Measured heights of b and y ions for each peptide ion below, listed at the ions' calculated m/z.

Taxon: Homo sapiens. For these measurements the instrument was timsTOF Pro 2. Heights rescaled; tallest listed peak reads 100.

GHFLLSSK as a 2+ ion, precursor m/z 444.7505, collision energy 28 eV
234.145 72 y2
321.177 48 y3
342.156 100 b3
434.261 20 y4
455.240 35 b4
547.345 22 y5
568.324 14 b5
694.413 30 y6

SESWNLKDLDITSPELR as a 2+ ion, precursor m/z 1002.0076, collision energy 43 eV
288.203 45 y2
514.298 67 y4
601.330 100 y5
604.236 36 b5
702.378 41 y6
717.320 16 b6
815.462 37 y7
845.415 36 b7
930.489 49 y8
960.442 16 b8
1043.573 49 y9
1073.526 36 b9
1158.600 58 y10
1188.553 30 b10
1286.695 35 y11
1399.779 27 y12

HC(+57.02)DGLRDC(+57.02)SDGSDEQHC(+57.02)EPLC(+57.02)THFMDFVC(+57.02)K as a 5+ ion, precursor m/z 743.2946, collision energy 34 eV
298.097 28 b2
307.143 77 y2
370.169 46 b6++
406.212 20 y3
413.124 22 b3
470.145 27 b4
507.698 18 b8++
542.241 24 y8++
551.214 51 b9++
553.280 36 y4
583.229 31 b5
592.765 33 y9++
608.727 91 b10++
637.238 5 b11++
668.307 30 y5
672.780 18 y10++
680.754 14 b12++
729.322 36 y11++
738.267 91 b13++
777.849 70 y12++
799.348 100 y6
802.789 91 b14++
842.370 26 y13++
854.357 21 b7
866.818 77 b15++
922.385 36 y14++
935.347 62 b16++
946.416 67 y7
990.915 33 y15++
1015.363 23 b17++
1079.884 10 b18++
1083.475 23 y8
1184.523 24 y9
1184.952 39 b20++
1264.968 19 b21++
1273.469 18 b11
1315.492 19 b22++
1360.500 9 b12
1554.690 17 y12

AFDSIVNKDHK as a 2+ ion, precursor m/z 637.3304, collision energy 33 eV
284.172 100 y2
334.140 44 b3
399.199 37 y3
421.172 46 b4
527.294 48 y4
534.256 48 b5
633.324 75 b6
641.337 45 y5
740.405 67 y6
853.489 8 y7
875.462 28 b8
940.521 20 y8
990.489 19 b9
1055.548 58 y9
1127.548 29 b10

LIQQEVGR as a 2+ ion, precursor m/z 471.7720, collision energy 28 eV
331.209 31 y3
355.234 30 b3
460.251 45 y4
588.310 39 y5
716.369 100 y6
829.453 38 y7